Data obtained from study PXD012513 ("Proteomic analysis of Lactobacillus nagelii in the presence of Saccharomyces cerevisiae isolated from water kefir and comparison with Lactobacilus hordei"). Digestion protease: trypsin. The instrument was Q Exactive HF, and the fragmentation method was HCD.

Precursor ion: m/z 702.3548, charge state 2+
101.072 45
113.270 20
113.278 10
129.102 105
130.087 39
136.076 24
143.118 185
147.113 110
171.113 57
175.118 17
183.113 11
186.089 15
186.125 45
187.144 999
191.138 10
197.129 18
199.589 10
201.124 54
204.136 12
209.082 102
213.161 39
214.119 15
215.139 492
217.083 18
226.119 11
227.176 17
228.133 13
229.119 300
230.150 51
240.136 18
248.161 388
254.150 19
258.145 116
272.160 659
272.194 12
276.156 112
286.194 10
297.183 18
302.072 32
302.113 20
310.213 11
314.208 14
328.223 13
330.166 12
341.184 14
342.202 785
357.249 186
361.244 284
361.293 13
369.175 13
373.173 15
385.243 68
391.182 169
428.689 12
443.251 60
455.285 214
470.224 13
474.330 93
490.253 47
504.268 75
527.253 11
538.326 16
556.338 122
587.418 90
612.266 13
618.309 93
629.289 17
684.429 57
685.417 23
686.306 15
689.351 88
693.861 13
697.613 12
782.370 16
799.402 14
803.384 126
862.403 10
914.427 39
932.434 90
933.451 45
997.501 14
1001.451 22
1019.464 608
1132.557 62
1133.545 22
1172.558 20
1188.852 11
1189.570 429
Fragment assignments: 129.102: y1-H2O | 130.087: y1-NH3 | 143.118: int(LG-CO) | 147.113: y1 | 171.113: int(LG) | 183.113: int(IS-H2O) | 186.089: int(NA) | 187.144: a2 | 197.129: b2-H2O | 201.124: int(IS) | 215.139: b2 | 217.083: int(SE) | 228.133: int(NI) | 229.119: int(ID) | 254.150: b3-H2O | 258.145: y2-H2O | 272.160: b3 | 276.156: y2 | 330.166: int(ISE) | 357.249: a4 | 373.173: y3-H2O | 385.243: b4 | 391.182: y3 | 504.268: y4 | 618.309: y5 | 689.351: y6 | 803.384: y7 | 914.427: y8-H2O | 932.434: y8 | 1001.451: y9-H2O | 1019.464: y9 | 1132.557: y10 | 1189.570: y11
Potential peptides:
1. TLGISENANIDEK	secure
Monoisotopic mass: 1402.6940 Da
Precursor error: +0.8 ppm
Intensity explained: 64%
Backbone bonds with an ion: 11 of 12
Observed mass: 1402.695 Da
Order not fixed by the main ion series: T1-L2